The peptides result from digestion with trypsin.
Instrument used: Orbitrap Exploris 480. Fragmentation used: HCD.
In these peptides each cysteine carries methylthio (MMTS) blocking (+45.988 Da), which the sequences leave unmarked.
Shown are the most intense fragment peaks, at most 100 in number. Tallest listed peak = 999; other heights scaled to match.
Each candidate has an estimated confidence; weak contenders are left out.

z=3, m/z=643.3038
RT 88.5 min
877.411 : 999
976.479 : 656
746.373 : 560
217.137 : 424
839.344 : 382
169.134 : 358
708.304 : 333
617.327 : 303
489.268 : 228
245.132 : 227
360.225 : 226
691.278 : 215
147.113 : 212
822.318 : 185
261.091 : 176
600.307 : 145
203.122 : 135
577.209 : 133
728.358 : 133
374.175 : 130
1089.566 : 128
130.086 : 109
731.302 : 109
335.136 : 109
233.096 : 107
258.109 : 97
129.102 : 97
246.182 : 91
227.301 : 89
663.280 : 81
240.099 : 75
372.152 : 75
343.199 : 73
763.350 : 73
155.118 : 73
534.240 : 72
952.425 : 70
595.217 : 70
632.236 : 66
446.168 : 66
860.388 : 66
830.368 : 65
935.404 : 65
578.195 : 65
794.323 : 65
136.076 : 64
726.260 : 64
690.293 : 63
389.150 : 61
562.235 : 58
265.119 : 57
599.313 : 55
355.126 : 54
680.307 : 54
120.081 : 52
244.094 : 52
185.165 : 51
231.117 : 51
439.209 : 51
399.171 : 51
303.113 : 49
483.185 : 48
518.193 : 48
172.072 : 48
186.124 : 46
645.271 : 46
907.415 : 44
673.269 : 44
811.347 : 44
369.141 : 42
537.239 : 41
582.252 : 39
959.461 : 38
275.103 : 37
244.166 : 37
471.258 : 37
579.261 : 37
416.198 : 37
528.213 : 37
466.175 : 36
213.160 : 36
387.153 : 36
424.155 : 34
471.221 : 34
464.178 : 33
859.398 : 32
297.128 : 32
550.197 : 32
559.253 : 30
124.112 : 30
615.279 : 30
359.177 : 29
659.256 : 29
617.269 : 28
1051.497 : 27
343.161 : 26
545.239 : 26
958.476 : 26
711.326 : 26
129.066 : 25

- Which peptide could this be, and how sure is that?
  LMEYGNMLVMEQENVK (99%)

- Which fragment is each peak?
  {"129.102": "y1-H2O", "130.086": "y1-NH3", "136.076": "immonium Y", "147.113": "y1", "172.072": "int GN", "185.165": "int LV-CO", "203.122": "int VM-CO", "213.160": "int LV", "217.137": "a2", "231.117": "int VM", "233.096": "int ME-CO", "240.099": "int EQ-H2O", "244.094": "int EN", "245.132": "b2", "246.182": "y2", "258.109": "int EQ", "261.091": "int ME", "303.113": "int GNM", "335.136": "int YGN", "343.161": "int ENV", "343.199": "y3-NH3", "359.177": "int NML", "360.225": "y3", "369.141": "int EQE-H2O", "372.152": "int QEN", "374.175": "b3", "387.153": "int EQE", "389.150": "int MEQ", "416.198": "int GNML", "424.155": "int MEY", "439.209": "y7^2", "464.178": "int EYGN", "466.175": "int YGNM", "471.221": "int QENV", "471.258": "y4-H2O", "489.268": "y4", "518.193": "int MEQE", "537.239": "b4", "599.313": "y5-H2O", "617.327": "y5", "680.307": "a6", "690.293": "b6-H2O", "691.278": "b6-NH3", "708.304": "b6", "728.358": "y6-H2O", "746.373": "y6", "811.347": "a7", "822.318": "b7-NH3", "839.344": "b7", "859.398": "y7-H2O", "860.388": "y7-NH3", "877.411": "y7", "935.404": "b8-NH3", "952.425": "b8", "958.476": "y8-H2O", "959.461": "y8-NH3", "976.479": "y8", "1051.497": "b9", "1089.566": "y9"}

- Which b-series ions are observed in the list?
  b2, b3, b4, b6, b7, b8 and b9.

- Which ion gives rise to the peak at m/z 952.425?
  m/z: 952.425 | Ion: b8 | Description: the first 8 residues (LMEYGNML), charge 1+

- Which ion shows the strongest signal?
  m/z: 877.411 | Ion: y7 | Description: the last 7 residues (MEQENVK), charge 1+